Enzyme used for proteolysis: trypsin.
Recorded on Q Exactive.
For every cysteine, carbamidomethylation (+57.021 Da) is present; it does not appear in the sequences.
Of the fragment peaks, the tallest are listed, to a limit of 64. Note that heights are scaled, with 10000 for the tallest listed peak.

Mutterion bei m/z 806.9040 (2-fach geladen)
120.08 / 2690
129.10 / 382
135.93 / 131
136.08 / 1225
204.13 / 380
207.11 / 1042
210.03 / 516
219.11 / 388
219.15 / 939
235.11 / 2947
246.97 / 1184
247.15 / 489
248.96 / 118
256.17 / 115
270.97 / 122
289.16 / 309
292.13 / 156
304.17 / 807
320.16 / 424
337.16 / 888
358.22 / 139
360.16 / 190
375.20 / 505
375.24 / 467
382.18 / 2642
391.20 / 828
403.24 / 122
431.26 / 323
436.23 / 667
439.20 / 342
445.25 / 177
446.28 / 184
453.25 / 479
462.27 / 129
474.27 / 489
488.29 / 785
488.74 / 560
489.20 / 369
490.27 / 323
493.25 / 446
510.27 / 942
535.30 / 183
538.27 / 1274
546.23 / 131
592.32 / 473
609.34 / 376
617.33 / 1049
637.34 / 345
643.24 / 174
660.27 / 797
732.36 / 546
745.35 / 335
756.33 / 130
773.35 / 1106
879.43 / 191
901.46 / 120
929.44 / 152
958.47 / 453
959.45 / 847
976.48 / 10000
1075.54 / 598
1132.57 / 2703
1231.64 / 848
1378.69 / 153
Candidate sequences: {"YAFVGVPFDEGNIGK": "99%"}
Calculated monoisotopic mass: 1611.7933 Da | Matched intensity: 77% | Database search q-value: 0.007 | Residues the ladder does not order: Y1-A2, N12-I13, G14-K15
Ions assigned:
mz,ion
976.48,y9+
235.11,b2+
1132.57,y11+
120.08,immonium F
382.18,b3+
538.27,b5+
136.08,immonium Y
617.33,y6+
207.11,a2+
510.27,a5+
219.15,int. FV-CO
1231.64,y12+
959.45,y9-NH3+
304.17,int. FVG
660.27,int. PFDEGN
488.29,y5+
1075.54,y10+
488.74,y9++
732.36,y7+
375.20,int. AFVG
247.15,int. FV
958.47,y9-H2O+
219.11,int. AF
129.10,y1-H2O+
204.13,y2+
609.34,a6+
489.20,int. PFDE
637.34,b6+
431.26,y4+
879.43,y8+
360.16,int. PFD
256.17,int. VGV